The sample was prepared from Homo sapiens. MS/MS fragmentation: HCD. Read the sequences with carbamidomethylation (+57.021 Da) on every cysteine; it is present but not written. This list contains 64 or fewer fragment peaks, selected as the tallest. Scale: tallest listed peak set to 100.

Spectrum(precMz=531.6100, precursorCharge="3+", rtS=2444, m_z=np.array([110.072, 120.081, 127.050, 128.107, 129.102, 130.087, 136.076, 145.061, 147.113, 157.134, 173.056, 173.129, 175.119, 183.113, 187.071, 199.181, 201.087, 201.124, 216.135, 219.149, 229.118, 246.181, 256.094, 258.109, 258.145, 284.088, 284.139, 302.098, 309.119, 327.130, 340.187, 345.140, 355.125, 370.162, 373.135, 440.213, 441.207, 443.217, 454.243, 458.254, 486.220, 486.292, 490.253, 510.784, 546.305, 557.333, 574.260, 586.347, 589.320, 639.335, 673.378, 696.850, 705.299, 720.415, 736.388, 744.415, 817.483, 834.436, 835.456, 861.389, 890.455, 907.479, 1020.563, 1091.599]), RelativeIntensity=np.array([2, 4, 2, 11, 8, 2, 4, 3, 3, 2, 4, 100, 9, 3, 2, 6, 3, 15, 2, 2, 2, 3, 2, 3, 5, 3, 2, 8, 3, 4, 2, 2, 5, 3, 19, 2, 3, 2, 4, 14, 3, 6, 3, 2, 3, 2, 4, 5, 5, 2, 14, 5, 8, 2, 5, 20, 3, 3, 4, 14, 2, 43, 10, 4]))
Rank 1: SIN[Deamidated]GEAIYASKPWR
Confidence: probable
Modified residues: deamidation on N3
Elemental formula: C72H109N19O22
Precursor error: +5.5 ppm
Explained intensity: 69%
Backbone bonds with an ion: 10 of 13
Precursor neutral mass: 1591.808 Da
Residues the ladder does not order: S1-I2, G4-E5, P12-W13
Explained peaks:
- y_1+ +R, 175.119
- y_3+ +PW, 458.254
- y_4+ +K, 586.347
- y_5+ +S, 673.378
- y_6+ +A, 744.415
- y_7+ +Y, 907.479
- y_7++, 454.243
- y_8+ +I, 1020.563
- y_8++, 510.784
- y_9+ +A, 1091.599
- y_9++, 546.305
- y_11++ +GE, 639.335
- y_12++ +N[Deamidated], 696.850
- b_2+ +SI, 201.124
- y_7-NH3+, 890.455
- b_2-H2O+, 183.113
- a_2+, 173.129
- int N[Deamidated]G-CO, 145.061
- int N[Deamidated]G, 173.056
- int GE, 187.071
- int EA, 201.087
- int SK, 216.135
- int IN[Deamidated], 229.118
- int GEA, 258.109
- int N[Deamidated]GE-H2O, 284.088
- int PW, 284.139
- int N[Deamidated]GE, 302.098
- int N[Deamidated]GEA, 373.135
- imm(Y), 136.076